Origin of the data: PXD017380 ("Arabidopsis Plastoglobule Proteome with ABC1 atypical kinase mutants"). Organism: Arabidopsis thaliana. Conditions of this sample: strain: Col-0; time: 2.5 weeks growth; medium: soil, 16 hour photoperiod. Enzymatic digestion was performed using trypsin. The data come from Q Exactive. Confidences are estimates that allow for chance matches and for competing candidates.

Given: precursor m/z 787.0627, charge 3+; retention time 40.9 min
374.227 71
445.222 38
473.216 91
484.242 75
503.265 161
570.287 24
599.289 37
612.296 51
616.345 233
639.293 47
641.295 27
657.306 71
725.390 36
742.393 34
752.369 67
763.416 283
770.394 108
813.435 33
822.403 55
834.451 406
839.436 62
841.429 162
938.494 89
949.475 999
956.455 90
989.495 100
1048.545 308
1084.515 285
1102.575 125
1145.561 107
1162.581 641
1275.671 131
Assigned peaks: 445.22: a5, 473.22: b5, 484.24: int. PSIAD, 503.27: y4, 616.35: y5, 639.29: b7-H2O, 657.31: b7, 742.39: a8, 752.37: b8-H2O, 763.42: y6, 770.39: b8, 813.44: a9, 834.45: y7, 841.43: b9, 949.48: y8, 956.46: b10, 1048.55: y9, 1084.52: b11, 1145.56: y10-NH3, 1162.58: y10, 1275.67: y11
Top hit: LAGGC[Propionamide]PSIADQLNVDAFLEQAR (70%)